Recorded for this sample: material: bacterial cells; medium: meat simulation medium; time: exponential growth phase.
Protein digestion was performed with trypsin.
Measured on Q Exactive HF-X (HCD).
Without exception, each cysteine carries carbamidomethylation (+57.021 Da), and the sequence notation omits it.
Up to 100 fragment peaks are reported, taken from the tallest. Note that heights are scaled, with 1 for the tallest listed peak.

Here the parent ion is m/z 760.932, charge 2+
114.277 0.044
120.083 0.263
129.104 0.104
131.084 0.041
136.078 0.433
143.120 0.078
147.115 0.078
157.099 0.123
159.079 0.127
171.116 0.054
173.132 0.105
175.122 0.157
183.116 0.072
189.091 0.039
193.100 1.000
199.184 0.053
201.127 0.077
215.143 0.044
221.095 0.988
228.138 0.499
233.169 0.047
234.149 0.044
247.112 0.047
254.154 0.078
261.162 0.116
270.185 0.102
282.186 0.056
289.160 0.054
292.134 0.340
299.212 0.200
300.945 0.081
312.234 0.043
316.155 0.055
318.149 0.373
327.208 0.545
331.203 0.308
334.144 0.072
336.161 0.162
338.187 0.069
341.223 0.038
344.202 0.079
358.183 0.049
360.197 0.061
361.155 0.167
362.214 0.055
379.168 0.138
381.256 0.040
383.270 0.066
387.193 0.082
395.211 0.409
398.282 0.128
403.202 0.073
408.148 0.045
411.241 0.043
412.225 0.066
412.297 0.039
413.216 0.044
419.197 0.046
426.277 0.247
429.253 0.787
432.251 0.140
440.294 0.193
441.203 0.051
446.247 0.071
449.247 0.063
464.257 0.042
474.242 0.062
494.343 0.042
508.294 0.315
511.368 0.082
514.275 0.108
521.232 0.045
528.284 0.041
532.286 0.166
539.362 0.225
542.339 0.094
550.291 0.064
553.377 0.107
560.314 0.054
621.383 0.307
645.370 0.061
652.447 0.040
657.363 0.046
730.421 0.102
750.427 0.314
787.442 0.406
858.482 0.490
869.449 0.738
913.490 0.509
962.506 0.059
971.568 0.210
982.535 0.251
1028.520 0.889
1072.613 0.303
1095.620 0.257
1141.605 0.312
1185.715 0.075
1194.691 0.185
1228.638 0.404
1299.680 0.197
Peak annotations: {"147.115": "y1 +K", "234.149": "y2 +S", "331.203": "y3 +P", "432.251": "y4 +T", "560.314": "y5 +Q", "730.421": "y7 +GL", "787.442": "y8 +G", "858.482": "y9 +A", "971.568": "y10 +I", "1072.613": "y11 +T", "189.091": "b2 +ST", "336.161": "b3 +F", "449.247": "b4 +L", "550.291": "b5 +T", "129.104": "y1-H2O", "318.149": "b3-H2O", "532.286": "b5-H2O", "645.370": "b6-H2O", "120.083": "imm F"}
Putative peptide: STFLTIAGGLQTPSK (99%)
Chemical formula: C68H113N17O22
Monoisotopic mass: 1519.8246 Da
Explained intensity: 19%
Source protein: Putative hemin import ATP-binding protein HrtA (bceA, A0A1D2KUT7)
Residues: 47-61
Measured neutral mass: 1519.849 Da
Likely interfering peptide: GYASLDYEIIGYR/2 at m/z 760.39, with y1 175.122, b2 221.095, b3 292.134, y2 338.187, b4 379.168, y3 395.211, y4 508.294, y5 621.383, y6 750.427, y7 913.490, y8 1028.520, y9 1141.605, y10 1228.638, y11 1299.680